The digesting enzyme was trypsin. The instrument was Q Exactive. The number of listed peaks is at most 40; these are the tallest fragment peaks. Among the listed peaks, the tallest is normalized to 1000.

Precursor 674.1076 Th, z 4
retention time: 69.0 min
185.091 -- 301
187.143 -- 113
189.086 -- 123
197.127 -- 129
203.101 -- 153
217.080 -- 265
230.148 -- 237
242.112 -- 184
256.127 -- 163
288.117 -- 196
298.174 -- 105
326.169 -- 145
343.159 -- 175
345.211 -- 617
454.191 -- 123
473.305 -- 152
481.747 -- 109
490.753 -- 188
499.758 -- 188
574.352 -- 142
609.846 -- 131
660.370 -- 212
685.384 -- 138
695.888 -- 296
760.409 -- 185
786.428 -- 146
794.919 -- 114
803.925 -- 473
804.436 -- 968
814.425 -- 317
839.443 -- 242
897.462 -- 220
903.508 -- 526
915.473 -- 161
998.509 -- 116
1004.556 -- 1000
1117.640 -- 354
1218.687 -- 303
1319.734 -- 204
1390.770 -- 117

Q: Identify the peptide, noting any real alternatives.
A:
#1 GTTTKPVETTASEATTLTVETTKPTK (confidence 99%)

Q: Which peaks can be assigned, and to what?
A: 185.09 = int TT-H2O, 189.09 = int SE-CO, 197.13 = int PV, 203.10 = int TT, 217.08 = int SE, 230.15 = y2-H2O, 242.11 = b3-H2O, 288.12 = int ASE, 326.17 = int PVE, 343.16 = b4-H2O, 345.21 = y3, 473.31 = y4, 499.76 = b10-H2O^2, 574.35 = y5, 609.85 = y11^2, 660.37 = y12^2, 685.38 = b7, 695.89 = y13^2, 760.41 = y14^2, 786.43 = y7-H2O, 794.92 = y15-H2O^2, 803.93 = y15^2, 804.44 = y7, 814.43 = b8, 839.44 = y16^2, 897.46 = b9-H2O, 903.51 = y8, 915.47 = b9, 998.51 = b10-H2O, 1004.56 = y9, 1117.64 = y10, 1218.69 = y11, 1319.73 = y12, 1390.77 = y13

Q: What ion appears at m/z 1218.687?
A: Identity of m/z 1218.687: y11 - the last 11 residues (TLTVETTKPTK), charge 1+.